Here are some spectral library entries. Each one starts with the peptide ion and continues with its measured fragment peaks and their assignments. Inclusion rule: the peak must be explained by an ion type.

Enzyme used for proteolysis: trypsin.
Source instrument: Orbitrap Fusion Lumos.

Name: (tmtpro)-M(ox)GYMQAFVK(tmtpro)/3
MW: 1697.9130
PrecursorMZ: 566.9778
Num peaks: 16
120.081 212 immonium F
136.075 159 immonium Y
305.214 113 cleaved tag
451.319 999 y1
452.250 84 b1
509.270 303 b2
550.387 547 y2
644.337 118 a3
672.333 720 b3
697.456 225 y3
739.376 61 b4-CH4SO
768.489 144 y4
803.374 278 b4
867.433 66 b5-CH4SO
931.433 148 b5
1002.470 101 b6
Match probability: 99%

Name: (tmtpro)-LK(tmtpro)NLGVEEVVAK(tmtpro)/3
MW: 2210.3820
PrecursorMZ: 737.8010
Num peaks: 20
305.214 169 cleaved tag
418.298 203 b1
425.804 87 b2(2+)
451.320 576 y1
482.825 259 b3(2+)
522.356 926 y2
539.367 237 b4(2+)
567.878 508 b5(2+)
603.414 235 y3-H2O
617.412 341 b6(2+)
621.425 671 y3
681.933 463 b7(2+)
720.493 231 y4
746.454 999 b8(2+)
795.988 533 b9(2+)
845.522 188 b10(2+)
846.024 247 b10(2+) isotope
849.535 178 y5
978.575 246 y6
1134.659 169 y8
Match probability: 99%

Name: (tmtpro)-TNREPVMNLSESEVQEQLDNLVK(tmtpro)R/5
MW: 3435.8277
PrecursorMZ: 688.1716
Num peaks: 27
175.119 79 y1
199.071 110 int(SE-H2O)
217.081 107 int(SE)
467.311 221 y5(2+)
501.287 249 b6(2+)
524.826 318 y6(2+)
566.810 292 b7(2+)
581.368 400 y7(2+)
623.830 999 b8(2+)
636.885 129 y8-NH3(2+)
645.395 681 y8(2+)
680.371 729 b9(2+)
709.919 783 y9(2+)
714.883 304 b10-H2O(2+)
723.888 467 b10(2+)
765.433 438 y10-NH3(2+)
773.947 859 y10(2+)
788.409 749 b11(2+)
822.917 320 b12-H2O(2+)
831.924 398 b12(2+)
887.444 325 b13-H2O(2+)
887.931 224 b13-NH3(2+)
896.446 911 b13(2+)
931.517 191 y13(2+)
945.981 78 b14(2+)
996.037 81 y14(2+)
1074.530 83 b16(2+)
Match probability: 99%

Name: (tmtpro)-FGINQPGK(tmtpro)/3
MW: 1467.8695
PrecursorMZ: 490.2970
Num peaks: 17
243.109 41 int(NQ)
303.201 215 y3(2+)
305.214 129 cleaved tag
424.288 39 a1
451.319 163 y1
452.283 239 b1
508.341 552 y2
509.304 999 b2
594.393 181 a3
605.393 625 y3
622.388 440 b3
708.437 31 a4
716.427 61 y4-NH3
736.430 243 b4
836.496 26 a5
847.463 24 b5-NH3
864.489 50 b5
Match probability: 99%

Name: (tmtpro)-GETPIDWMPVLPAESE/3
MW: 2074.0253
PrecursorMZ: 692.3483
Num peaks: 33
141.102 59 int(PA-CO)
148.060 228 y1
159.091 555 immonium W
169.097 131 int(PA)
169.133 106 int(PV-CO)
197.128 215 int(PV)
211.144 41 int(PI)
217.081 87 y2-H2O
235.092 283 y2
274.118 50 int(DW-CO)
298.139 243 int(PAE)
302.113 64 int(DW)
310.212 124 int(PVL)
326.170 231 int(PID)
328.167 45 int(MPV)
346.123 36 y3-H2O
385.171 84 int(PAES)
411.223 41 int(LPAE)
491.277 159 b2
514.213 99 y5-H2O
532.223 315 y5
564.329 63 a3
574.314 125 b3-H2O
592.325 712 b3
607.345 41 int(PVLPAE)
645.304 64 y6
774.464 44 a5
802.461 175 b5
841.430 39 y8
917.487 999 b6
1103.566 148 b7
1234.604 87 b8
1235.611 95 b8 isotope
Match probability: 99%

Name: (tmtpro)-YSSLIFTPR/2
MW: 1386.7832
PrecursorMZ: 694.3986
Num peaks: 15
255.145 657 y2-NH3
272.171 530 y2
305.214 266 cleaved tag
373.219 124 y3
440.282 157 a1
468.278 270 b1
520.286 166 y4
642.341 328 b3
685.393 153 precursor-H2O(2+)
737.411 123 b4-H2O
755.425 999 b4
868.509 792 b5
920.519 442 y8
1015.578 239 b6
1116.625 123 b7
Match probability: 99%